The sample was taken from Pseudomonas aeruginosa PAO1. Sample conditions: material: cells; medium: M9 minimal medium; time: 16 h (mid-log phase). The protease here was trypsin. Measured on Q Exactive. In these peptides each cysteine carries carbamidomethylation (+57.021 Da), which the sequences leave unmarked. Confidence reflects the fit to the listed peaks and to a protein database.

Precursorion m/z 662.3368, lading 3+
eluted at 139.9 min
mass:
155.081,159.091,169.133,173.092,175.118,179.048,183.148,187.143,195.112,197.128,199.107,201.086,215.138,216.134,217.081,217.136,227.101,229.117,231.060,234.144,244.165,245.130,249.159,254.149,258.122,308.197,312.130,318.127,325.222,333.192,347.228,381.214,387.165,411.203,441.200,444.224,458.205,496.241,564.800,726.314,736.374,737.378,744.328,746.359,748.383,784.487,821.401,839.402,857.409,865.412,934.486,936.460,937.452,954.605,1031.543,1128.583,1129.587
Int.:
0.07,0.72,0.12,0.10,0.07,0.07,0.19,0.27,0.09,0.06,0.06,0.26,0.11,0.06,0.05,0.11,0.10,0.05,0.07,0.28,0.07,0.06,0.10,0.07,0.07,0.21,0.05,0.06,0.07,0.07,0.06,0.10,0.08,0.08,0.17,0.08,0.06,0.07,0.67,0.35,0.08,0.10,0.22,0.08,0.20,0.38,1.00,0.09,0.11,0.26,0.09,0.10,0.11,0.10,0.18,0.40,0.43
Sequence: SGGAGATGGAGIPPIPEVDFSK 90%
Modifications: none; Elemental formula: C87H137N23O30; Error: -0.8 ppm; Protein's organism: Pseudomonas aeruginosa; Observed mass: 1983.989 Da
Peak assignments:
- AT-H2O internal, 155.08
- AT internal, 173.09
- PP internal, 195.11
- PE-CO internal, 199.11
- y2-H2O, 216.13
- PE internal, 227.10
- EV internal, 229.12
- y2, 234.14
- IPP internal, 308.20
- b5-H2O, 312.13
- y3, 381.21
- y7(2+), 411.20
- PEVD internal, 441.20
- y4, 496.24
- y10(2+), 564.80
- b11-H2O, 726.31
- b11, 744.33
- y7, 821.40
- b12-H2O, 839.40
- b12, 857.41
- y8, 934.49
- b13-H2O, 936.46
- y9, 1031.54
- y10, 1128.58
- y10 M+1, 1129.59